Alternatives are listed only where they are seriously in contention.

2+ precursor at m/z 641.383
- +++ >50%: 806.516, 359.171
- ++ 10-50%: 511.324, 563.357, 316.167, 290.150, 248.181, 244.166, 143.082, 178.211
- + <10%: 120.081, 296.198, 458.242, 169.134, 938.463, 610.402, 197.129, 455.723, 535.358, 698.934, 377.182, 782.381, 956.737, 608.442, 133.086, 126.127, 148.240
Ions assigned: 244.17 -> y(2); 511.32 -> y(5); 806.52 -> y(8); 143.08 -> b(1); 290.15 -> b(2); 377.18 -> b(3); 359.17 -> b(3)-H2O; 458.24 -> b(4)-H2O; 169.13 -> int VP-CO; 197.13 -> int VP; 296.20 -> int VPV; 563.36 -> int PVVPGL; 120.08 -> Imm-F
Best match: (+43.01)-VFSVPVVPGLPK, 0.90
PTMs: carbamylation on the N-terminus | Formula: C62H100N14O15 | Cleavages seen: 6 of 11 | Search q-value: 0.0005 | Organism: Trichoplusia ni | Neutral mass: 1280.751 Da | Residues the ladder does not order: P5-V7, P8-L10, P11-K12

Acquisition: Species in the dataset: Spodoptera frugiperda and Trichoplusia ni. Conditions of this sample: strain: High Five; material: cells; extract: tryptic peptides, high pH reversed-phase prefractionated; method: MaxQuant Andromeda peak list, HCD FTMS. Proteolysis was carried out with trypsin. Where isotope peaks gave a fragment's charge, it was converted to its singly charged m/z.